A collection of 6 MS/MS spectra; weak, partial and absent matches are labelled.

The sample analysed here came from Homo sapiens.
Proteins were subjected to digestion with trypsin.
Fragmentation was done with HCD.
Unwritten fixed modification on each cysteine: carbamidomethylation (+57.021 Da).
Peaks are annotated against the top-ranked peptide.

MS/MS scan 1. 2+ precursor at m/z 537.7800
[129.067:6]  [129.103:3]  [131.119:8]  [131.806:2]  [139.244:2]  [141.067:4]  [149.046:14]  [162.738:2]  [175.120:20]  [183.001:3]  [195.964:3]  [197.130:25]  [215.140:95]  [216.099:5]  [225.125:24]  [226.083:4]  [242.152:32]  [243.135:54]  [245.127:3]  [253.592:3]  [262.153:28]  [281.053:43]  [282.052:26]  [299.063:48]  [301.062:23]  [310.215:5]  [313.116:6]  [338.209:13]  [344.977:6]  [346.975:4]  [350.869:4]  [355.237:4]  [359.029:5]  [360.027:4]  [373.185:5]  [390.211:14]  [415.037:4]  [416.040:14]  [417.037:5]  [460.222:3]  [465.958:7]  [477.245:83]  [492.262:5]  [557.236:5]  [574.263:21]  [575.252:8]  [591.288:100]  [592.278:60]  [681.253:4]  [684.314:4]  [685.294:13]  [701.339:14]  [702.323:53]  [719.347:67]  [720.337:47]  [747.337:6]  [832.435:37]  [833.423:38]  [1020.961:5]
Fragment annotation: 175.120 y1; 262.153 y2; 390.211 y3; 477.245 y4; 591.288 y5; 719.347 y6; 832.435 y7; 243.135 b2; 245.127 y2-NH3; 373.185 y3-NH3; 460.222 y4-NH3; 574.263 y5-NH3; 701.339 y6-H2O; 702.323 y6-NH3; 225.125 b2-H2O; 338.209 b3-H2O; 215.140 a2; 216.099 SQ internal; 242.152 LQ internal; 355.237 LLQ internal
Interpretation: ELLQNSQSR (90%)
Calculated mass: 1073.5465 Da; Precursor mass error: -1.0 ppm

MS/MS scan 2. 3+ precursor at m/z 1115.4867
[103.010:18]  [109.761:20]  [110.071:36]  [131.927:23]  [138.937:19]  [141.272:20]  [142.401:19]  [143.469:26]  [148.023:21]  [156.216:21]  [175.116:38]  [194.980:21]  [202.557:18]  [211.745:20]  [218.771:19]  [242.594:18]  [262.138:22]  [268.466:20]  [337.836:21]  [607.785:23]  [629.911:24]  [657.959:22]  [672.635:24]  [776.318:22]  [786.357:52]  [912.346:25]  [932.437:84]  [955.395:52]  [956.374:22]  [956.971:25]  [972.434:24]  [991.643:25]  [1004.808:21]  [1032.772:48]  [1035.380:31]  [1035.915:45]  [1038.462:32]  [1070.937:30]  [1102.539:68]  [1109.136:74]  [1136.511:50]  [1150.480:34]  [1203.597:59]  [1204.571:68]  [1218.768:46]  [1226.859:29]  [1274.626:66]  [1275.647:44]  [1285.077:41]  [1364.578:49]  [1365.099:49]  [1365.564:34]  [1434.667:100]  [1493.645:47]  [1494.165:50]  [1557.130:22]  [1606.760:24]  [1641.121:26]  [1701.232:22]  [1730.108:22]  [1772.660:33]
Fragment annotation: 175.116 y1; 932.437 y8; 1102.539 y10; 1203.597 y11; 1274.626 y12; 1434.667 y13; 786.357 y14^2; 1204.571 y21^2; 1364.578 y23^2; 776.318 b6; 955.395 b15^2; 1070.937 b17^2; 1109.136 precursor-H2O^3; 110.071 immonium H
Interpretation: MVQEQCCHSQLEELHCATGISLANEQDR selected as M+1 (55%) or MVQEQCCHSQ[+0.9840]LEELHCATGISLANEQDR (25%) or MVQEQ[+0.9840]CCHSQLEELHCATGISLANEQDR (10%)

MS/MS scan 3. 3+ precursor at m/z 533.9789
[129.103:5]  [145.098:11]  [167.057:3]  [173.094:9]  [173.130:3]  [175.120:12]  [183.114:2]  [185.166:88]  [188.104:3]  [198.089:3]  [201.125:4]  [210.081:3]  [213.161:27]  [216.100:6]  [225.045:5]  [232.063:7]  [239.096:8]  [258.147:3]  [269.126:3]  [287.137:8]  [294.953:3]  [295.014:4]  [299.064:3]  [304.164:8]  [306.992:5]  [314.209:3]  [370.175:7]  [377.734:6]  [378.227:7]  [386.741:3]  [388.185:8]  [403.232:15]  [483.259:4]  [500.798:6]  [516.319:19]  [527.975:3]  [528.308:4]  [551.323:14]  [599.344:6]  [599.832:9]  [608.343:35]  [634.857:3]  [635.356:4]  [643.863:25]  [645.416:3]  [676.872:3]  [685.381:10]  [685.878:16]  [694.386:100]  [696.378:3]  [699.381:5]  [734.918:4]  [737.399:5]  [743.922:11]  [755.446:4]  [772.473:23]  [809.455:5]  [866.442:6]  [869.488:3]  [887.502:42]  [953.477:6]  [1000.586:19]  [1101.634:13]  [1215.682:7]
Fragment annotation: 175.120 y1; 304.164 y2; 403.232 y3; 516.319 y4; 772.473 y6; 386.741 y6^2; 887.502 y7; 1000.586 y8; 500.798 y8^2; 1101.634 y9; 551.323 y9^2; 1215.682 y10; 608.343 y10^2; 643.863 y11^2; 694.386 y12^2; 743.922 y13^2; 213.161 b2; 314.209 b3; 287.137 y2-NH3; 755.446 y6-NH3; 377.734 y6-H2O^2; 378.227 y6-NH3^2; 869.488 y7-H2O; 599.832 y10-NH3^2; 634.857 y11-H2O^2; 685.381 y12-H2O^2; 685.878 y12-NH3^2; 734.918 y13-H2O^2; 185.166 a2; 527.975 precursor-H2O^3; 528.308 precursor-NH3^3; 145.098 TA-CO internal; 173.094 TA internal; 173.130 VT-CO internal; 183.114 VT-H2O internal; 188.104 NT-CO internal; 198.089 NT-H2O internal; 201.125 VT internal; 216.100 NT internal; 388.185 TANT internal; 635.356 y11-H2O^2 iso1
Interpretation: LVTANTIDQKIVER (99%)
Calculated mass: 1598.8992 Da; Precursor mass error: +9.8 ppm

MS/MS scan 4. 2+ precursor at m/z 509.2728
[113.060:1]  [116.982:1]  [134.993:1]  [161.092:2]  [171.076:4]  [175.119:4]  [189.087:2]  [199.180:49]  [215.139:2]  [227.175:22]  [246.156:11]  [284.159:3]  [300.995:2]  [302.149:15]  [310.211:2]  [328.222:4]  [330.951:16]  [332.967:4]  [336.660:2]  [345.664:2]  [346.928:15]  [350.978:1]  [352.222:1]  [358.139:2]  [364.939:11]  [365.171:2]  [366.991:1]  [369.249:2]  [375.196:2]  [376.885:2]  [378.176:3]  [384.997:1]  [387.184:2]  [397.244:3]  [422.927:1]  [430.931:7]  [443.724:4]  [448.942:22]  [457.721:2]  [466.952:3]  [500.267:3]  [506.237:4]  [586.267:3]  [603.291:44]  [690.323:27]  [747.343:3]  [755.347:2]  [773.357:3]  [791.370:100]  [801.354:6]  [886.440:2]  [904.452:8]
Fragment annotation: 175.119 y1; 246.156 y2; 375.196 y3; 506.237 y4; 603.291 y5; 302.149 y5^2; 690.323 y6; 345.664 y6^2; 791.370 y7; 904.452 y8; 227.175 b2; 328.222 b3; 586.267 y5-NH3; 336.660 y6-H2O^2; 773.357 y7-H2O; 387.184 y7-H2O^2; 886.440 y8-H2O; 443.724 y8-H2O^2; 310.211 b3-H2O; 397.244 b4-H2O; 199.180 a2; 500.267 precursor-H2O^2; 161.092 TS-CO internal; 171.076 TS-H2O internal; 189.087 TS internal; 215.139 LT internal
Interpretation: LLTSPMEAR (99%)
Calculated mass: 1016.5325 Da; Precursor mass error: -1.4 ppm

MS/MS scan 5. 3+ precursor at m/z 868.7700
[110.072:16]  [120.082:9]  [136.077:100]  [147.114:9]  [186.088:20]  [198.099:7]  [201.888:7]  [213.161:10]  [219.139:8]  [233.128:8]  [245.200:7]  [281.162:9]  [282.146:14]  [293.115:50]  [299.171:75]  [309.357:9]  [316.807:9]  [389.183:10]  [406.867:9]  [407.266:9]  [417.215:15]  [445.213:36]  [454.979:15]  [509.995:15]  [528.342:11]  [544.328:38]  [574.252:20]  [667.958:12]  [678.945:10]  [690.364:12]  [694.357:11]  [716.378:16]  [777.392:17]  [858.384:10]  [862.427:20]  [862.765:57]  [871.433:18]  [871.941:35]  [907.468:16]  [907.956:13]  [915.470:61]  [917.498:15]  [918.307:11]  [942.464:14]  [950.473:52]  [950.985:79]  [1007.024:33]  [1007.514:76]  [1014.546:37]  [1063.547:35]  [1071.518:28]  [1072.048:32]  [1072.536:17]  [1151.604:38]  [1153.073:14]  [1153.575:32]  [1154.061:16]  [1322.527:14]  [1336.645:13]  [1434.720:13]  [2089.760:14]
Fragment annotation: 147.114 y1; 407.266 y3; 544.328 y4; 716.378 y6; 915.470 y8; 1014.546 y9; 1151.604 y10; 871.433 y15^2; 950.473 y17^2; 1007.024 y18^2; 1071.518 y19^2; 1153.073 y20^2; 186.088 b2; 299.171 b3; 862.427 b8; 281.162 b3-H2O; 282.146 b3-NH3; 445.213 b4-NH3; 574.252 b5-NH3; 862.765 precursor-NH3^3; 293.115 YE internal; 110.072 immonium H; 120.082 immonium F; 136.077 immonium Y; 871.941 y15^2 iso1; 1153.575 y20^2 iso1
Interpretation: QGLYELSASNFELHVAQGDHFIK selected as M+1 (65%) or QGLYELSASN[+0.9840]FELHVAQGDHFIK (25%)

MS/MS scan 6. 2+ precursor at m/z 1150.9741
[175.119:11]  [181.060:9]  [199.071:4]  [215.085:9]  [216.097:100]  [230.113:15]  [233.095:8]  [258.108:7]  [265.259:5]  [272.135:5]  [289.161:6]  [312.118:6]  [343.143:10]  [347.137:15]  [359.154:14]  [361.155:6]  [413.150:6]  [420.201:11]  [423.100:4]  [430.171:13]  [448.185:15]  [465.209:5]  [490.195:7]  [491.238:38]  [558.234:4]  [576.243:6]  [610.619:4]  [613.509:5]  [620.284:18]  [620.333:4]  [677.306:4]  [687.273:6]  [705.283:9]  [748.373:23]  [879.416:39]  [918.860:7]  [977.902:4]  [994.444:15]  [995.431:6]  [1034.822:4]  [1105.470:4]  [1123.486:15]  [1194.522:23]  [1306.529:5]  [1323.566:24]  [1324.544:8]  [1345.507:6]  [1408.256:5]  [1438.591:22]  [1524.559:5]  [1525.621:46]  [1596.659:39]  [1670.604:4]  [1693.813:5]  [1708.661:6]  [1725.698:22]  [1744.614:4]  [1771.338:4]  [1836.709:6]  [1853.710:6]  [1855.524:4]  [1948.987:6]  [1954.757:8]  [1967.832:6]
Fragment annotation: 175.119 y1; 289.161 y2; 420.201 y3; 491.238 y4; 620.284 y5; 748.373 y6; 879.416 y7; 994.444 y8; 1123.486 y9; 1194.522 y10; 1323.566 y11; 1438.591 y12; 1525.621 y13; 1596.659 y14; 1725.698 y15; 977.902 y17^2; 216.097 b2; 347.137 b3; 448.185 b4; 576.243 b5; 705.283 b6; 272.135 y2-NH3; 1105.470 y9-H2O; 1306.529 y11-NH3; 1708.661 y15-NH3; 199.071 b2-NH3; 430.171 b4-H2O; 558.234 b5-H2O; 687.273 b6-H2O; 215.085 MT-H2O internal; 230.113 TQ internal; 233.095 MT internal; 258.108 QE internal; 343.143 QMT-H2O internal; 359.154 TQE internal; 361.155 QMT internal; 490.195 MTQE internal
Interpretation: SQMTQEASDEAEDMKEAMNR (99%)
Calculated mass: 2299.9355 Da; Precursor mass error: -0.8 ppm